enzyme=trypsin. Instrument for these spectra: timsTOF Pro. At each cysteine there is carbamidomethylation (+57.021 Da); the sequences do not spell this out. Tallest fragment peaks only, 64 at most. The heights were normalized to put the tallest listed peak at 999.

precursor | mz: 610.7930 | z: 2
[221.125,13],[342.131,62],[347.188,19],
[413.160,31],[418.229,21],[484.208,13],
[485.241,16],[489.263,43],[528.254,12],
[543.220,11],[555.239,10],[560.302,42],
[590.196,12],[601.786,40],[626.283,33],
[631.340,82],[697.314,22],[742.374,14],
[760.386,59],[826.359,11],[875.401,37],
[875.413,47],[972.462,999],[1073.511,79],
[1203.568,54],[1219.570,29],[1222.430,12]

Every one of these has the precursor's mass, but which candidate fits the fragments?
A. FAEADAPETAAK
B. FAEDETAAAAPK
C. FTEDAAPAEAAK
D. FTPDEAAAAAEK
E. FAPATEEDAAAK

D: FTPDEAAAAAEK.

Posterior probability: 99%
Fragment assignments: y3 = 347.19 | y4 = 418.23 | y5 = 489.26 | y6 = 560.30 | y7 = 631.34 | y8 = 760.39 | y9 = 875.41 | y10 = 972.46 | y11 = 1073.51 | y8-18 = 742.37 | y11-18^2+ = 528.25 | a2 = 221.13 | precursor-18^2+ = 601.79 | int. PDE = 342.13 | int. PDEAAA = 555.24